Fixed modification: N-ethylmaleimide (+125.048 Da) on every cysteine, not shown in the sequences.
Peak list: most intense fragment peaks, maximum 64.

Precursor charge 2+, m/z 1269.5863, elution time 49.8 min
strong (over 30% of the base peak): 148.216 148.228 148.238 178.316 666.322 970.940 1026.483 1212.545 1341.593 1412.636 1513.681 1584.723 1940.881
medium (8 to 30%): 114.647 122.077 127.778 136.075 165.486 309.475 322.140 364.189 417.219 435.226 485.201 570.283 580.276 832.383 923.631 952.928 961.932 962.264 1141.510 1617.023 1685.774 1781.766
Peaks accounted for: 666.32 y6; 1026.48 y10; 1141.51 y11 +D; 1212.55 y12 +A; 1341.59 y13 +E; 1412.64 y14 +A; 1513.68 y15 +T; 1584.72 y16 +A; 1685.77 y17 +T; 1940.88 y20 +PAS; 970.94 y20^2+; 364.19 b3 +LYS; 961.93 y20-H2O^2+; 580.28 b5-H2O; 322.14 int. SYA; 485.20 int. YSYA; 136.08 Y immonium
Sequence: LYSYAPASTATAEADSTTAGPSSYR [85%] or none of these [15%]
PTMs: none; Calculated mass: 2537.1558 Da; Precursor error: +0.9 ppm; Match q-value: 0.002; Protein: Probable cytosolic iron-sulfur protein assembly protein 1 (FGENESH: predicted gene_3.421, A0A0K3C8P4); Protein positions: 40-64; Species: Rhodotorula toruloides; Order not shown by the fragments: L1-S3, Y4-A5, P6-S8, S16-A19, G20-R25

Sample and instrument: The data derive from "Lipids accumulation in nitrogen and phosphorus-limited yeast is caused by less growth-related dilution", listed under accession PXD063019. Species in the dataset: Yarrowia lipolytica and Rhodotorula toruloides. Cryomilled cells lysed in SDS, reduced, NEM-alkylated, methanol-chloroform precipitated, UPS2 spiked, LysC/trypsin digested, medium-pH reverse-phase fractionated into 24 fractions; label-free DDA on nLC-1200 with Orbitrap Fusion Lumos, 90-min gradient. Recorded for this sample: strain: IFO0880; material: cells; method: label-free data-dependent acquisition, Orbitrap Fusion Lumos. The proteins underwent trypsin digestion. Fragmentation type: HCD.